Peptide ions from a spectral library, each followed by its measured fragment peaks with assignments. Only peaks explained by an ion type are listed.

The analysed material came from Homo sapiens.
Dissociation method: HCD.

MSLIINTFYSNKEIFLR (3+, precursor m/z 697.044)
104.054(6401) M immonium / 120.081(5400) F immonium / 136.076(3701) Y immonium / 173.129(1448) int(SL-CO) / 175.119(1670) y1 / 191.085(3191) a2
199.181(3452) int(LI-CO) / 201.070(1617) b2-H2O / 201.124(1800) int(SL) / 219.080(3708) b2 / 227.176(1986) int(LI) / 228.135(1714) int(IN)
314.154(6552) b3-H2O / 314.208(1205) int(SLI) / 332.165(3740) b3 / 417.256(1081) a4 / 435.272(1141) y3 / 445.250(1139) b4
548.356(1038) y4 / 658.854(1385) y10(2+) / 677.401(1113) y5 / 709.380(2160) y11(2+) / 757.886(1149) y12-NH3(2+) / 766.401(5634) y12(2+)
814.431(1473) y13-NH3(2+) / 822.942(9999) y13(2+) / 879.486(5410) y14(2+) / 936.028(2722) y15(2+) / 979.542(3112) y16(2+) / 1006.571(2929) y8
1169.634(3200) y9 / 1316.699(1372) y10 / 1531.798(1122) y12
Certainty: 99%

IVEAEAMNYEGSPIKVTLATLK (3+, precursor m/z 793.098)
102.056(1083) E immonium / 104.054(516) M immonium / 129.103(1948) y1-H2O / 136.076(1302) Y immonium / 147.113(1201) y1 / 183.076(585) int(EA-H2O)
185.165(9999) a2 / 201.088(1468) int(EA) / 201.124(969) int(VT) / 213.160(5605) b2 / 229.119(952) int(VE) / 260.198(613) y2
272.125(561) int(AEA) / 312.120(646) int(EAE-H2O) / 330.131(576) int(EAE) / 342.203(1434) b3 / 361.245(619) y3 / 432.284(520) y4
817.465(1483) y15(2+) / 882.985(1988) y16(2+) / 918.503(2658) y17(2+) / 983.025(1637) y18(2+) / 1018.547(1929) y19(2+) / 1074.061(961) y20-H2O(2+)
1083.066(3742) y20(2+) / 1356.809(669) y13
Certainty: 99%

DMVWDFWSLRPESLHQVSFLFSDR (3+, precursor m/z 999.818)
110.072(3044) H immonium / 120.081(5468) F immonium / 159.092(3484) W immonium / 175.119(6010) y1 / 219.080(9999) a2 / 247.075(9818) b2
266.125(1033) int(HQ) / 302.114(1631) int(WD) / 346.144(2942) b3 / 377.176(629) y3 / 401.184(1405) int(VWD) / 524.251(1202) y4
618.317(1146) y10(2+) / 637.334(1199) y5 / 784.403(1567) y6 / 871.432(3708) y7 / 970.494(3320) y8 / 1081.546(657) y9-NH3
1098.564(2968) y9 / 1176.103(1682) y19(2+) / 1176.604(3713) y19(2+)+i / 1233.611(1555) y20(2+) / 1234.117(2854) y20(2+)+i / 1326.656(1380) y21(2+)
1327.159(2783) y21(2+)+i
Certainty: 99%